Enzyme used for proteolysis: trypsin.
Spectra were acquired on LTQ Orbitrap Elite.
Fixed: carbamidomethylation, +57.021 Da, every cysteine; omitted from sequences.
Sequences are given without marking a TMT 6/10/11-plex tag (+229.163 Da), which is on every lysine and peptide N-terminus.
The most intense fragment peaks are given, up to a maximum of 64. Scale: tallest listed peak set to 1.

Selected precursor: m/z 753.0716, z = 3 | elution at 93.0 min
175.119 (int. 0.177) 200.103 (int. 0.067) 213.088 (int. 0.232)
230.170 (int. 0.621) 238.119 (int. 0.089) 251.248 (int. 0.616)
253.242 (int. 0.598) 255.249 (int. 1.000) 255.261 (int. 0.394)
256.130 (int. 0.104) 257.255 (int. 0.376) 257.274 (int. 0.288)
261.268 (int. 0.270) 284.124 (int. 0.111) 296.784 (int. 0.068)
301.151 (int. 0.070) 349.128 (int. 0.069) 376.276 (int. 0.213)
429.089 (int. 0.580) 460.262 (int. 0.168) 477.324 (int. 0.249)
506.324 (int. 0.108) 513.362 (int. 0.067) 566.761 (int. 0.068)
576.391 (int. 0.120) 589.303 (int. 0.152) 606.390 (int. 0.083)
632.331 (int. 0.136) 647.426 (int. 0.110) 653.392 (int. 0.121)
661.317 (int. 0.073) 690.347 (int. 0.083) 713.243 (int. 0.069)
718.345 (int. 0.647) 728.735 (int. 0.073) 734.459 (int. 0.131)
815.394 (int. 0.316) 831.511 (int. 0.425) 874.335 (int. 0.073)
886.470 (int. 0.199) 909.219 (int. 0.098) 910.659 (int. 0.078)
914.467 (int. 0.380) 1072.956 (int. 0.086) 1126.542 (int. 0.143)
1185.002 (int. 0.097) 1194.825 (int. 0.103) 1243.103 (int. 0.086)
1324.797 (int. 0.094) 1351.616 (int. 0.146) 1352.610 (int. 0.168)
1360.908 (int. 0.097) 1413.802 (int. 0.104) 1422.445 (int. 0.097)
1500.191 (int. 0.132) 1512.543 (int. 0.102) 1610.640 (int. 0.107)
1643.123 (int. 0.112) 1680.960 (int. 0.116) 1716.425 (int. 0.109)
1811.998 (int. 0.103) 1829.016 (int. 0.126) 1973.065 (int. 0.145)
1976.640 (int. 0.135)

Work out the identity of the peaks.
230.170 = cleaved tag, 238.119 = int. PSA-H2O, 256.130 = int. PSA, 284.124 = int. PDA, 301.151 = int. AQT, 376.276 = y1, 460.262 = b2, 477.324 = y2, 576.391 = y3, 589.303 = b3, 647.426 = y4, 690.347 = a4, 718.345 = b4, 734.459 = y5, 815.394 = b5, 831.511 = y6, 886.470 = a6, 914.467 = b6, 1126.542 = b8

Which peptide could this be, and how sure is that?
TEEEPVPDAQTPSAVTK [99%]

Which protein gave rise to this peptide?
Metadherin a (A0A3Q2DKG9), residues 441 to 457.